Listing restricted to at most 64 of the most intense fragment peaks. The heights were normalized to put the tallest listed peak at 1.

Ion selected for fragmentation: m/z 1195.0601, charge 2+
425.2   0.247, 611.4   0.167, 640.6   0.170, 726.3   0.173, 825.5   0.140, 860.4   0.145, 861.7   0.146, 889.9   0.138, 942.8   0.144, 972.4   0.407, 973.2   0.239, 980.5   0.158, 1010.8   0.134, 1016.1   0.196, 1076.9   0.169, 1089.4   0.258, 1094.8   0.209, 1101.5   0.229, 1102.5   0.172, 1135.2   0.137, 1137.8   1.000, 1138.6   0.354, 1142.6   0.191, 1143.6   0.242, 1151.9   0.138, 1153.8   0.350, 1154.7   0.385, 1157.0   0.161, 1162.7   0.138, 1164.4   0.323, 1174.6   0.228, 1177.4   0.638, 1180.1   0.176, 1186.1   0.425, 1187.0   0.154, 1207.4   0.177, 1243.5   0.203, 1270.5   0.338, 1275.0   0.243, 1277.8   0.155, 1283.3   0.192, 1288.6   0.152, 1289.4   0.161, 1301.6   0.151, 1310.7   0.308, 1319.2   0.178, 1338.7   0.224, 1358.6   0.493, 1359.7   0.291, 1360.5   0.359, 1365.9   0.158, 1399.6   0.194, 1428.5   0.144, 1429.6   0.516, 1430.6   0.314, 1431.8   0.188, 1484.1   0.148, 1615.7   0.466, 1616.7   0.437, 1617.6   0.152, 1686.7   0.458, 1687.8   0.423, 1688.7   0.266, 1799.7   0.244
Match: DSGVC[Carbamidomethyl]AIAGEAGTVEFVDADHIR
Posterior probability: 0.99
Mods: carbamidomethylation on C5
Formula: C100H157N29O37S
Matched intensity: 43%
Bond coverage: 11 of 22
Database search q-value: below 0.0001
From protein: DNA-directed RNA polymerase subunit beta (rpoB, A0AAC9W5P9)
Observed mass: 2388.106 Da
Stretches of unproven order: S2-V4, C5-I7, G9-E10, T13-V14, F16-V17, D18-D20, H21-R23
Peak labels:
  1137.8 y22++
  1429.6 y13+
  1358.6 y12+
  1615.7 y15+
  1686.7 y16+
  1616.7 y15+ isotope
  1186.1 p-H2O++
  1687.8 y16+ isotope
  972.4 y8+
  1270.5 b14-H2O+
  1430.6 y13+ isotope
  1359.7 y12+ isotope
  425.2 y3+
  1101.5 y9+
  1016.1 y19++
  1399.6 b15-H2O+
  726.3 y6+
  1102.5 y9+ isotope
  1288.6 b14+
  1301.6 y11+

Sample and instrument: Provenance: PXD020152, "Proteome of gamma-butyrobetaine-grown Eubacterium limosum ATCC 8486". Sample: Eubacterium limosum. Recorded for this sample: strain: ATCC 8486; genome: CP019962.1; material: cells; treatment: gamma-butyrobetaine as growth substrate; dose: 50 mM; medium: defined anaerobic low salt medium. Digested with trypsin. Tandem mass spectra were obtained on Orbitrap Fusion. The fragment scans are low resolution (about ±0.5 m/z).